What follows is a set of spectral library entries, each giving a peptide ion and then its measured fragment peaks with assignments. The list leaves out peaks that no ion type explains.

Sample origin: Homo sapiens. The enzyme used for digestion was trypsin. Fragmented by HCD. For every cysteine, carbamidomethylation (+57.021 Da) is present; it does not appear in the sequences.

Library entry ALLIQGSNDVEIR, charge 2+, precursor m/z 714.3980
288.204 | 15 = y2; 298.213 | 67 = b3
500.251 | 12 = y9-H2O²⁺; 516.315 | 17 = y4
832.413 | 16 = y7; 889.436 | 100 = y8
1000.471 | 35 = y9-NH3; 1017.498 | 96 = y9
1130.570 | 35 = y10; 1243.649 | 22 = y11
Probability: 0.99